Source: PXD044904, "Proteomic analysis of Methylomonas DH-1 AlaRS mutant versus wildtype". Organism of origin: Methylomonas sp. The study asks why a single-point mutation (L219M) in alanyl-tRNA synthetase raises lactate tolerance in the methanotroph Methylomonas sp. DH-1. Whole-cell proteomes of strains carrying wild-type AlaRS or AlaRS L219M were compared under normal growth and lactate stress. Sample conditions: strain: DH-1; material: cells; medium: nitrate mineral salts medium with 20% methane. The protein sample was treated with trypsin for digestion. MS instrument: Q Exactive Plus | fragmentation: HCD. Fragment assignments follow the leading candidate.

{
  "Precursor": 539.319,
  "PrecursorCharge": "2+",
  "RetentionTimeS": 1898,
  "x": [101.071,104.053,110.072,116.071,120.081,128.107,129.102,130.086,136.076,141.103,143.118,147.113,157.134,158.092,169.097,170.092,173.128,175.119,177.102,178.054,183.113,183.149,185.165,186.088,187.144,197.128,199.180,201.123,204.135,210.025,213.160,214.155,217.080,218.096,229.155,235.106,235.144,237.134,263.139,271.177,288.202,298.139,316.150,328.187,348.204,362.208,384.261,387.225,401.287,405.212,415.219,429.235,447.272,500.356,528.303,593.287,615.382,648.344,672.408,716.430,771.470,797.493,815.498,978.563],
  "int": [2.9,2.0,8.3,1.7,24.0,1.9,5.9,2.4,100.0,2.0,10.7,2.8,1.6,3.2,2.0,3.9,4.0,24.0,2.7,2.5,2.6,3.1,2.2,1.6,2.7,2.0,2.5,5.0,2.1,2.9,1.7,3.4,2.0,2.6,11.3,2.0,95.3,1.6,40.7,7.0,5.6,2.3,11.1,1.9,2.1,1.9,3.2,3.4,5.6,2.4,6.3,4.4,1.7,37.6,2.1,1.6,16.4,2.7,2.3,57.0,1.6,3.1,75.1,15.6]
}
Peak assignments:
136.076  immonium Y
158.092  y1-NH3
173.128  int(VT-CO)
175.119  y1
183.113  int(VT-H2O)
185.165  int(VI-CO)
201.123  int(VT)
213.160  int(VI)
217.080  int(TD)
235.144  a2
263.139  b2
271.177  y2-NH3
288.202  y2
298.139  int(VTD-H2O)
316.150  int(VTD)
328.187  int(DVI)
362.208  b3
384.261  y3-NH3
401.287  y3
415.219  int(VTDV)
429.235  int(TDVI)
500.356  y4
615.382  y5
716.430  y6
797.493  y7-H2O
815.498  y7
978.563  y8
Hits: {"VYVTDVILR": 0.99}
Modified residues: none; Molecular formula: C50H84N12O14; Precursor neutral mass: 1076.623 Da